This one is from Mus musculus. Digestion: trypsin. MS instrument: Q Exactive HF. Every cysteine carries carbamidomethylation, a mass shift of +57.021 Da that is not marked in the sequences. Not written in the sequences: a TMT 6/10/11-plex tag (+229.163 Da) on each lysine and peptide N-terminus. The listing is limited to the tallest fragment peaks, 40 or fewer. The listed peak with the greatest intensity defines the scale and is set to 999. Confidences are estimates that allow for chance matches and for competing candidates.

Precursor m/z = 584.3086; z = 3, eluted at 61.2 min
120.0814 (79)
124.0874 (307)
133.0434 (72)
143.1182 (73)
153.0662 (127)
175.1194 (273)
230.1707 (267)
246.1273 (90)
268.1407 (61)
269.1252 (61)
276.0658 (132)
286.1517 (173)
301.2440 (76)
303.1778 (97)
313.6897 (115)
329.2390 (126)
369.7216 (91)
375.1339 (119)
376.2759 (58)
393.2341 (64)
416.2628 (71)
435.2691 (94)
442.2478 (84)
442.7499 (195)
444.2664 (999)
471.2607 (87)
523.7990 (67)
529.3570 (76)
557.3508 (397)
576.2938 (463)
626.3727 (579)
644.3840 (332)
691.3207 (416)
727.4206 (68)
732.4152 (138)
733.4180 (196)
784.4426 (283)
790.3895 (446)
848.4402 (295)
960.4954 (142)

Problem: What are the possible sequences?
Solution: VDISM[Oxidation]GLVDCIQR
ID confidence: very strong

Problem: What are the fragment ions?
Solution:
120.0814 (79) [?]
124.0874 (307) [?]
133.0434 (72) [imm. C(cam)]
143.1182 (73) [?]
153.0662 (127) [?]
175.1194 (273) [y_1]
230.1707 (267) [intact tag]
246.1273 (90) [?]
268.1407 (61) [?]
269.1252 (61) [?]
276.0658 (132) [internal-DC]
286.1517 (173) [y_2-17]
301.2440 (76) [a_1]
303.1778 (97) [y_2]
313.6897 (115) [?]
329.2390 (126) [b_1]
369.7216 (91) [?]
375.1339 (119) [internal-VDC]
376.2759 (58) [?]
393.2341 (64) [?]
416.2628 (71) [y_3]
435.2691 (94) [?]
442.2478 (84) [?]
442.7499 (195) [?]
444.2664 (999) [b_2]
471.2607 (87) [?]
523.7990 (67) [?]
529.3570 (76) [a_3]
557.3508 (397) [b_3]
576.2938 (463) [y_4]
626.3727 (579) [b_4-18]
644.3840 (332) [b_4]
691.3207 (416) [y_5]
727.4206 (68) [b_5-64]
732.4152 (138) [?]
733.4180 (196) [?]
784.4426 (283) [b_6-64]
790.3895 (446) [y_6]
848.4402 (295) [b_6]
960.4954 (142) [y_8]

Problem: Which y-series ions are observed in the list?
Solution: y1, y2, y3, y4, y5, y6 and y8.